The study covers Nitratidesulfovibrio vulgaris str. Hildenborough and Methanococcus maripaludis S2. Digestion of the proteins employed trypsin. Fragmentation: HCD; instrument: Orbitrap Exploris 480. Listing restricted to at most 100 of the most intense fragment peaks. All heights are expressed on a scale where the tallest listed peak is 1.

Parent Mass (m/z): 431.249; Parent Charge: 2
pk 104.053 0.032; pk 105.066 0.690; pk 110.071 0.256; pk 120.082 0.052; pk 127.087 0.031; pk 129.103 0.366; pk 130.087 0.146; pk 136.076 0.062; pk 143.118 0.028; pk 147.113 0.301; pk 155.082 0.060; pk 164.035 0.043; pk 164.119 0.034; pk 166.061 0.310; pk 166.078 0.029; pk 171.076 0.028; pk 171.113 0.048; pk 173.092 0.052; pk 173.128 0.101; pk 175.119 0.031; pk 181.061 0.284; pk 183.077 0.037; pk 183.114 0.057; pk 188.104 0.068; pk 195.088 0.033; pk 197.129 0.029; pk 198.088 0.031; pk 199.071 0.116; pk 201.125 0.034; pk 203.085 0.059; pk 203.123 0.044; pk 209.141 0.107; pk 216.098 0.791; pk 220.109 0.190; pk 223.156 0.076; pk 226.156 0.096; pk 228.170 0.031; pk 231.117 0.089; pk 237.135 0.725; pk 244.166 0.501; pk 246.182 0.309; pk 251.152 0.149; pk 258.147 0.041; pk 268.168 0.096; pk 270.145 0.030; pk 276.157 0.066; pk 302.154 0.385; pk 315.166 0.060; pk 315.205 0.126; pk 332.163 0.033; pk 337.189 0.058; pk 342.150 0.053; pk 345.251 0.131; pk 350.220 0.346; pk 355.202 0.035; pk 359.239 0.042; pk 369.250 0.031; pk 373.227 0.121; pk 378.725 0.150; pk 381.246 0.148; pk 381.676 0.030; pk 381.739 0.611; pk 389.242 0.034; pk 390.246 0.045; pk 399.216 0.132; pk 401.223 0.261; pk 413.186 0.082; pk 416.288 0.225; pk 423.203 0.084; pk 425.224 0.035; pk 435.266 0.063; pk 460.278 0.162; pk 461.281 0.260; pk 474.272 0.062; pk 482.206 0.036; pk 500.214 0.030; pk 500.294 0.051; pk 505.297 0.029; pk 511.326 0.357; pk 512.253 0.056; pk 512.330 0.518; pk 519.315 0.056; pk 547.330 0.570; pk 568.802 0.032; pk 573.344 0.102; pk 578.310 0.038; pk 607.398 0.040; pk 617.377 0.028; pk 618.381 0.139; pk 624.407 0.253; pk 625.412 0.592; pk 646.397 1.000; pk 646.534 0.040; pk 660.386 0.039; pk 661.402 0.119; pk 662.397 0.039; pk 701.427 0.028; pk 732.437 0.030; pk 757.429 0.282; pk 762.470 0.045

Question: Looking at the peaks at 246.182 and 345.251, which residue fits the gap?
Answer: The interval measures 99.069 and matches valine (V), residue mass 99.068.

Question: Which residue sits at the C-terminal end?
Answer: Lysine, K.

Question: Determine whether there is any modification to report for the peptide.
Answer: Nope.

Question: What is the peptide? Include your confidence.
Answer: SQVMAVVK (prob. 99%)

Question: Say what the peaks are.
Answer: imm M 104.05, y1-H2O 129.10, y1-NH3 130.09, y1 147.11, a2 188.10, b2-H2O 198.09, b2-NH3 199.07, b2 216.10, y2-H2O 228.17, y2 246.18, int VMA 302.15, b3 315.17, y3 345.25, int VMAV 401.22, y4 416.29, b5-NH3 500.21, y5 547.33, y6 646.40, y7-NH3 757.43
Looks chimeric with: VHLPVAPK (2+), giving b2 237.14, y2 244.17, y3 315.21, b3 350.22, y5 511.33, b6 617.38, y6 624.41